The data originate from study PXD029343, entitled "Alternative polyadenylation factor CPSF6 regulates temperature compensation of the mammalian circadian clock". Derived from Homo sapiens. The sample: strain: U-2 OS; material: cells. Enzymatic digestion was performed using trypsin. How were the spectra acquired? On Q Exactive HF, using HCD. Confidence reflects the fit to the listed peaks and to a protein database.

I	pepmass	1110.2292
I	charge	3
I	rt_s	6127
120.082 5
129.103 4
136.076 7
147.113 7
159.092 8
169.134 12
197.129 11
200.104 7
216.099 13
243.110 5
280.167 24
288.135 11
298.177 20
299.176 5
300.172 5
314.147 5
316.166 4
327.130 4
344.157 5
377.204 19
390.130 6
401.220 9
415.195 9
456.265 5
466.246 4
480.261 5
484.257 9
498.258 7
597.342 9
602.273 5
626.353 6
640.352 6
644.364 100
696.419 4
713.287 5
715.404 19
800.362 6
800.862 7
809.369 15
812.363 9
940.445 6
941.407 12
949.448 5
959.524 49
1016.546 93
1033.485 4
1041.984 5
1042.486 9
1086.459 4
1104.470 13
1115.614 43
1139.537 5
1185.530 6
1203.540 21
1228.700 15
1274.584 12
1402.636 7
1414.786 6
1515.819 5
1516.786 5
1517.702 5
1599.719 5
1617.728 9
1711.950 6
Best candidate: EALDHM[Oxidation]VEYVAQNTPVTWLVGPFAPGITEK
Reliability: very strong
Modifications: oxidation on M6 | Elemental formula: C152H230N36O46S | Error: +5.2 ppm | Intensity explained: 93% | Source protein: Perilipin-3 (PLIN3, O60664) | Location: 399-428 | Residues the ladder does not order: E1-V7, N13-T14, P15-V16, P22-F23, P25-I27, T28-E29
Peak identities: 644.364 -> y6 | 1016.546 -> y10 | 959.524 -> y9 | 1115.614 -> y11 | 280.167 -> internal TPV-18 | 1203.540 -> b10 | 298.177 -> internal TPV | 377.204 -> y3 | 715.404 -> y7 | 809.369 -> b14^2 | 1228.700 -> y12 | 1104.470 -> b9 | 216.099 -> internal NT | 941.407 -> b8 | 169.134 -> internal PV-28 | 1274.584 -> b11 | 288.135 -> internal TW | 197.129 -> internal PV | 415.195 -> internal AQNT | 812.363 -> b7 | 401.220 -> internal TWL | 597.342 -> internal PVTWL | 1617.728 -> b14 | 484.257 -> internal PVTW | 1042.486 -> b18-17^2 | 159.092 -> Imm-W | 200.104 -> internal AQ | 1402.636 -> b12 | 136.076 -> Imm-Y | 147.113 -> y1 | 498.258 -> internal PGITE | 800.862 -> b14-18^2 isotope | 1711.950 -> y16 | 1414.786 -> y13 | 626.353 -> y6-18 | 800.362 -> b14-18^2 | 1185.530 -> b10-18 | 243.110 -> internal QN | 344.157 -> internal QNT | 120.082 -> Imm-F | 949.448 -> b17-17^2 | 456.265 -> internal WLVG | 1515.819 -> y14 | 1041.984 -> b18-18^2 | 480.261 -> y9^2 | 314.147 -> internal AQN | 300.172 -> internal WL | 1599.719 -> b14-18 | 1139.537 -> b10-64 | 602.273 -> b10^2 | 1086.459 -> b9-18 | 129.103 -> y1-18 | 316.166 -> internal PFA